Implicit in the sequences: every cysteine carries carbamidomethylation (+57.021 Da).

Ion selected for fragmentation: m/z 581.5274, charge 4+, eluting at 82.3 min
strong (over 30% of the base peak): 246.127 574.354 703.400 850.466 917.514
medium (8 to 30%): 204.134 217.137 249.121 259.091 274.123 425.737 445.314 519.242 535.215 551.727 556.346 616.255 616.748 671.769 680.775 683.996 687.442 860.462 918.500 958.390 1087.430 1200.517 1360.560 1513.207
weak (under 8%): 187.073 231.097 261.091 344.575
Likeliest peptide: CLANNREEDEEIFEELKGK
Match confidence: 0.99
Calculated mass: 2322.0798 Da | Error: +0.3 ppm | Share of listed intensity explained: 65% | Source protein: ADF-H domain-containing protein (NEMVEDRAFT_v1g236760, A7RYS8) | Residues: 57-75 | Observed mass: 2322.080 Da
Marked peaks: 246.127 a2, 850.466 y7, 574.354 y5, 703.400 y6, 616.255 b10++, 425.737 y7++, 683.996 y17+++, 556.346 y5-H2O, 551.727 b9++, 445.314 y4, 680.775 b11++, 274.123 b2, 204.134 y2, 259.091 int. EE, 671.769 b11-H2O++, 519.242 int. EEIF, 231.097 int. EE-CO

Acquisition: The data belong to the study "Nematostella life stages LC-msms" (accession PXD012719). The biological source of the sample is Nematostella vectensis. The protease used was trypsin. Instrument: Q Exactive; fragmentation: HCD.